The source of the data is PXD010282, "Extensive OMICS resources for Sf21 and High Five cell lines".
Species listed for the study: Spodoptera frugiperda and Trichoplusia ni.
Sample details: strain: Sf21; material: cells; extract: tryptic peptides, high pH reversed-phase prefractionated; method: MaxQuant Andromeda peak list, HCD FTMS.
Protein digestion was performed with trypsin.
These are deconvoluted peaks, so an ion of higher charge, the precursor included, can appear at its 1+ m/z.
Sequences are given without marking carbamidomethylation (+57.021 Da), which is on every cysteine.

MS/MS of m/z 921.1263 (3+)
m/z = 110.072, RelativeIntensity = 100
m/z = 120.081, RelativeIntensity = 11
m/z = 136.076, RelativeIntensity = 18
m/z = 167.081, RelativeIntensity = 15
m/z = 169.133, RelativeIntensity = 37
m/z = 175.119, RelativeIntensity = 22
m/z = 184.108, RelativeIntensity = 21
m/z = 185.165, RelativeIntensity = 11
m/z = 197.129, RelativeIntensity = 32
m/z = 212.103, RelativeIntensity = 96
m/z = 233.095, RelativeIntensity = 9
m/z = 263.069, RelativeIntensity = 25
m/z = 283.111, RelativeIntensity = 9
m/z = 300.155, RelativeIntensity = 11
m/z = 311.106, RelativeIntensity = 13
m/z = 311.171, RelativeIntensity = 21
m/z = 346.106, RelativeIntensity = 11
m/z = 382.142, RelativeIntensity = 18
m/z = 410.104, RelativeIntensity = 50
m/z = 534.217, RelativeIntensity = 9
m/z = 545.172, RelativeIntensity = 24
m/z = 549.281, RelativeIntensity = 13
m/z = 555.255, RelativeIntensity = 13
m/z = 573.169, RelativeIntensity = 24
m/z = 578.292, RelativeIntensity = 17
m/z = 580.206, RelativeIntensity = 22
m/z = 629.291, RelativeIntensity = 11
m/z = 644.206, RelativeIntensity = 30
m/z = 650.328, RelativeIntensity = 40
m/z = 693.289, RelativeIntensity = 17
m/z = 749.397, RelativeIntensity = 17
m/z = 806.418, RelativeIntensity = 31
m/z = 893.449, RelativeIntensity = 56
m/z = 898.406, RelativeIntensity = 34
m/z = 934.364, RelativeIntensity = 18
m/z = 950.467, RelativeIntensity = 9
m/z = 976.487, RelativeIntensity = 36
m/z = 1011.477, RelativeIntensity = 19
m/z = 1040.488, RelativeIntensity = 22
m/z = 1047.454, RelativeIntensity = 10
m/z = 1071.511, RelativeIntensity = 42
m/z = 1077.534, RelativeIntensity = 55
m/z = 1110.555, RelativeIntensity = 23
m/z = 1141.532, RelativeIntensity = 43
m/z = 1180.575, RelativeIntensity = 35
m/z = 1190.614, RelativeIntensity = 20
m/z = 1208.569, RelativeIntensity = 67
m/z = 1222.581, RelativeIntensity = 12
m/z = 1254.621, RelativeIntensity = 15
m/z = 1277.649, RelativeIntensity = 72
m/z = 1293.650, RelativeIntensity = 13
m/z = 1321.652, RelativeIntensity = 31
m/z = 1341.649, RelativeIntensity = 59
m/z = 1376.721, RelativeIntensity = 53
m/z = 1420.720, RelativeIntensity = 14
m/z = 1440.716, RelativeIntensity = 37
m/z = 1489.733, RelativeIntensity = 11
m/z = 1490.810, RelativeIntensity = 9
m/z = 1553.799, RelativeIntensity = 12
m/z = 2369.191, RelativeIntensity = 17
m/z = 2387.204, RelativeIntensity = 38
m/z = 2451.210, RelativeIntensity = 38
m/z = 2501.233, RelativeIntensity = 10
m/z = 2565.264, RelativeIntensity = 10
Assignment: VPNPTYGDLNHLVSLTM(ox)SGVTTCLR
Match probability: 99%
Chemical formula: C118H193N33O39S2; Mass error: -0.2 ppm; Bond coverage: 15 of 24; Precursor neutral mass: 2760.357 Da
Ion assignments: 110.072 immonium H; 212.103 int. PN; 1277.649 y12-CH4SO; 1208.569 b11; 1341.649 y12; 893.449 y8; 1077.534 y10-CH4SO; 1376.721 y13-CH4SO; 1141.532 y10; 1071.511 b10; 650.328 y5; 2387.204 y22-CH4SO; 2451.210 y22; 1440.716 y13; 169.133 a2; 976.487 y9-CH4SO; 1180.575 a11; 197.129 b2; 1321.652 b12; 806.418 y7; 1040.488 y9; 175.119 y1; 311.171 b3; 184.108 int. PN-CO; 1190.614 y11-CH4SO; 136.076 immonium Y; 749.397 y6; 1254.621 y11; 1420.720 b13; 549.281 y4; 1293.650 a12; 1553.799 y14; 1489.733 b14-H2O; 2565.264 y23; 2501.233 y23-CH4SO; 534.217 int. PTYGD